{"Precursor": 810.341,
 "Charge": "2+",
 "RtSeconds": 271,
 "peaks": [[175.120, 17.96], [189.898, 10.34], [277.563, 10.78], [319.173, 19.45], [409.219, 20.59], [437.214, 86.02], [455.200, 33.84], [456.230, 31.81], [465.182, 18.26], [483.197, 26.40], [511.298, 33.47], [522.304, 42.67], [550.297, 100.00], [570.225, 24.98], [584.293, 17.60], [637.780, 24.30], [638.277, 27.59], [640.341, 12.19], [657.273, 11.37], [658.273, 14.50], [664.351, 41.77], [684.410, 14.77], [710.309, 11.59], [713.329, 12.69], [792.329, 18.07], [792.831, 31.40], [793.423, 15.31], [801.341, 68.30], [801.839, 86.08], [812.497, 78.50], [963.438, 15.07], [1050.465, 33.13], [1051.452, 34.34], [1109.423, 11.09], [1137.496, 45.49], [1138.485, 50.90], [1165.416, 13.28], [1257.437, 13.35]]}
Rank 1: GSGSGHSSSYEQHGSR
Chance of being right: 99%
Molecular formula: C63H94N24O27
Calculated monoisotopic mass: 1618.6720 Da
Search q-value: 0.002
From protein: Hornerin (HRNR, Q86YZ3)
Species: Homo sapiens
Observed mass: 1618.667 Da
Specificity: one end was not made by the enzyme
Stretches of unproven order: G1-G5, S9-Y10, G14-S15
Matched peaks: parent-NH3²⁺ (801.839); parent-H2O²⁺ (801.341); y10 (1137.496); a6 (455.200); y9 (1050.465); y4 (456.230); y11²⁺ iso1 (638.277); b6 (483.197); b7 (570.225); y11²⁺ (637.780); y3 (319.173); b6-H2O (465.182); y1 (175.120); y5 (584.293); y8 (963.438); y6 (713.329)

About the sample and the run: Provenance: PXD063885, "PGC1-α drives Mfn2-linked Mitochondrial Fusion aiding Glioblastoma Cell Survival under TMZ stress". Organism: Homo sapiens. The peptides result from digestion with trypsin. Instrument = Orbitrap Exploris 240; fragmentation = HCD.